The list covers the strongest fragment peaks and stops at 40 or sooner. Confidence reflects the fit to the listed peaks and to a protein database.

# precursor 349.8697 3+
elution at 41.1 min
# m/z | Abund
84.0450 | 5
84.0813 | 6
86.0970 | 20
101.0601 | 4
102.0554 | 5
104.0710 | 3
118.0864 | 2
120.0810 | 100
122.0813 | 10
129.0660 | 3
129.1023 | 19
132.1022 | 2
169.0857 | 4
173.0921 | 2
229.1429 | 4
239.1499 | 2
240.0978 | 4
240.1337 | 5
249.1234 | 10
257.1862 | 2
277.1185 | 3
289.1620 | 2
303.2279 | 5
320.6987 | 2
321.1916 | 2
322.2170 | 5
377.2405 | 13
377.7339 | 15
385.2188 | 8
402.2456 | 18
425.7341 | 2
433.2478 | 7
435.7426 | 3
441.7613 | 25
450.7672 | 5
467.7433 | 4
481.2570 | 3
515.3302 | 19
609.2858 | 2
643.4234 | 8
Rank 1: FEQKINRL (0.99)
Modifications: none
Formula: C47H78N14O13
Calculated monoisotopic mass: 1046.5873 Da
Precursor mass error: -0.0 ppm
Matched intensity: 70%
Bond coverage: 6 of 7
Species: Homo sapiens
Measured neutral mass: 1046.587 Da
Stretches of unproven order: N6-R7
Identified fragments: 84.0450 is Imm-E-H2O; 84.0813 is Imm-K-NH3; 86.0970 is Imm-L/I; 102.0554 is Imm-E; 120.0810 is Imm-F; 132.1022 is y1+; 249.1234 is a2+; 277.1185 is b2+; 322.2170 is y5++; 377.7339 is y6-NH3++; 385.2188 is y3-NH3+; 402.2456 is y3+; 441.7613 is y7-H2O++; 450.7672 is y7++; 515.3302 is y4+; 643.4234 is y5+

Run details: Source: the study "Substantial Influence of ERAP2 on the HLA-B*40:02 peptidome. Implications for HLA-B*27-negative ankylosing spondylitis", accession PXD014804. Material from Homo sapiens was analysed. The sample: strain: HMy2.C1R transfected with HLA-B*40:02; material: B lymphoblastoid cells; extract: HLA class I-bound peptides (W6/32 immunoaffinity, acid elution). Was there a digestion step? No, the peptides were measured without protease treatment. Fragmentation: HCD; instrument: Q Exactive.